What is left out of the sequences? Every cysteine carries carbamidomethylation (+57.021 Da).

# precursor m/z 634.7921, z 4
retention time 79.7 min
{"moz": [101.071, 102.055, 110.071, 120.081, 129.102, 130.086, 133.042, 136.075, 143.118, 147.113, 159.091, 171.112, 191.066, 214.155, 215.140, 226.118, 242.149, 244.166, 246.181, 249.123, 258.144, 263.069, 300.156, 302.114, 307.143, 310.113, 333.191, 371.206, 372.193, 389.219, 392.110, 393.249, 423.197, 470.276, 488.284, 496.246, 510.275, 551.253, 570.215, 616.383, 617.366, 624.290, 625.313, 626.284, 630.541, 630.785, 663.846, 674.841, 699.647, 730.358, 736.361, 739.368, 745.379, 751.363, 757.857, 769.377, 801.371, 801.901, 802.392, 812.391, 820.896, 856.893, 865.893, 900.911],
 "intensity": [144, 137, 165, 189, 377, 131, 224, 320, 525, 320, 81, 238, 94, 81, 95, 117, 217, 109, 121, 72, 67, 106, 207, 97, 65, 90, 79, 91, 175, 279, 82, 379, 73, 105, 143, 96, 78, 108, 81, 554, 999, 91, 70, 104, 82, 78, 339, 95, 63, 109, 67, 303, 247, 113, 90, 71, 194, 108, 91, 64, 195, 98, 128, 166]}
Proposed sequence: (carb)-HELQANCYEEVKDRCTLAEK
Match confidence: 40%
Not ruled out: other - 60%
Annotation: {"y1-H2O+": 129.102, "imm(Y)": 136.075, "y1+": 147.113, "y12++": 739.368, "imm(C(cam))": 133.042, "y13++": 820.896, "y14++": 900.911, "imm(H)": 110.071, "imm(Q)": 101.071, "imm(E)": 102.055, "y1-NH3+": 130.086, "y12-H2O++": 730.358, "b4+": 551.253, "y11++": 674.841, "b2+": 310.113, "precursor-NH3++++": 630.541, "b3+": 423.197, "y2-H2O+": 258.144, "y13-NH3++": 812.391}

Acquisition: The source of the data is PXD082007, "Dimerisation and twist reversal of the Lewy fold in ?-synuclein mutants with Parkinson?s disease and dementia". Source organism: Homo sapiens. Recorded for this sample: material: brain; extract: sarkosyl-insoluble fraction; method: label-free LC-MS/MS, Q Exactive Plus. Enzyme used for proteolysis: trypsin. Fragmentation was done with HCD.